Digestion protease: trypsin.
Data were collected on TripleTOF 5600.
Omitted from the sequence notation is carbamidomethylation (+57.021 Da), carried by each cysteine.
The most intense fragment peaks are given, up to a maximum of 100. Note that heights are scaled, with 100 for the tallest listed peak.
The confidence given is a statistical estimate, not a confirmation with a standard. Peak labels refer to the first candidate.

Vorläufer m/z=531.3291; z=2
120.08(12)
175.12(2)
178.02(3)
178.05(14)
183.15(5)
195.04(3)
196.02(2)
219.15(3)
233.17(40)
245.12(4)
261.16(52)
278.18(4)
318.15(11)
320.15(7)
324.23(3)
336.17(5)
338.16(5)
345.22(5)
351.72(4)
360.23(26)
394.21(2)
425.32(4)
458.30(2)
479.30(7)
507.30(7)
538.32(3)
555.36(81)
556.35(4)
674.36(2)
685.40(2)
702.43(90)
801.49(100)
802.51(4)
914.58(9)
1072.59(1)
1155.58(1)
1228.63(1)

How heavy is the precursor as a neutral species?
1060.644 Da; that is (m/z − 1.00728) times 2.

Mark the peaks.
{"y1+": 175.12, "y3+": 345.22, "y5+": 555.36, "y5++": 278.18, "y6+": 702.43, "y6++": 351.72, "y7+": 801.49, "y8+": 914.58, "b2+": 261.16, "b3+": 360.23, "b4+": 507.30, "y6-NH3+": 685.40, "a2+": 233.17, "a4+": 479.30, "imm. F": 120.08}

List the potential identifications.
FLVFPILGR
Confidence: firm

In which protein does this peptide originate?
Serine/threonine-protein kinase VRK3 (VRK3, A0A4X1VWU6), residues 248 to 256; the same sequence is also encoded elsewhere (other genes: 3).

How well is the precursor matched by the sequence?
The theoretical m/z is 531.3289, which gives an error of +0.3 ppm.

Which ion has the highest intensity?
The peak at m/z 801.49 is assigned to y7+, which represents the last 7 residues (VFPILGR), charge 1+.

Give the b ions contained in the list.
b2, b3 and b4.